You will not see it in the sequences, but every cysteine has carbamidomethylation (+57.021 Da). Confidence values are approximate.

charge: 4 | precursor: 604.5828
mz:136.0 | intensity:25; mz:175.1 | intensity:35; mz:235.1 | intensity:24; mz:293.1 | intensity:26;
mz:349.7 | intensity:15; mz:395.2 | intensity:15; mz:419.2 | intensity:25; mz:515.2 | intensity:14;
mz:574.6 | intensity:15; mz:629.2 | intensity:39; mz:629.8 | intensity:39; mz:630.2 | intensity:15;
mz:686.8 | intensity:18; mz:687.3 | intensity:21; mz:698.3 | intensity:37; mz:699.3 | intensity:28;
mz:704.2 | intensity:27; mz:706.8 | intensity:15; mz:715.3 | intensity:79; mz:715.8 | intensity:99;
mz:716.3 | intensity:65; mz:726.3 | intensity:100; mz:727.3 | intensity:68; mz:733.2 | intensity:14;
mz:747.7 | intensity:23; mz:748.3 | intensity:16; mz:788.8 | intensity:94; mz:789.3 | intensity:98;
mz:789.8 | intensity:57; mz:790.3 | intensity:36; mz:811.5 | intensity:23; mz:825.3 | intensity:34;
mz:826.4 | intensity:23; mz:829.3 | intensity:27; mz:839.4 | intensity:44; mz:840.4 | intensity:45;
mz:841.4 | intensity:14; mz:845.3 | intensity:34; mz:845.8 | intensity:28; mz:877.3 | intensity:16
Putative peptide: YVRPPIIFGDIYRPHAMTIR - fairly confident
Modifications: none
Formula: C113H175N31O26S
Calculated monoisotopic mass: 2414.3045 Da
Mass error: -1.0 ppm
Share of listed intensity explained: 45%
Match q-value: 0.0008
Protein: 5-methyltetrahydropteroyltriglutamate--homocysteine methyltransferase (metE, Q117R7)
Residues: 507-526
Species: Trichodesmium erythraeum
Measured neutral mass: 2414.302 Da
Stretches of unproven order: Y1-R3, P4-I6, I11-R13, P14-I19
Peak annotations: 726.3 b6 | 715.8 y12^2+ | 789.3 y13^2+ | 839.4 b7 | 629.8 y10^2+ | 175.1 y1 | 845.3 y14^2+ | 825.3 y7 | 136.0 Y immonium | 419.2 b3 | 235.1 a2 | 811.5 a7 | 826.4 y7 M+1 | 747.7 b19^3+ | 687.3 y11^2+ | 706.8 y12-NH3^2+ or y12-H2O^2+

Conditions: Taxon: Trichodesmium erythraeum IMS101. Conditions of this sample: strain: IMS101. The proteins were cleaved with trypsin. The data come from Orbitrap Fusion. MS2 resolution: low (0.5 m/z tolerance).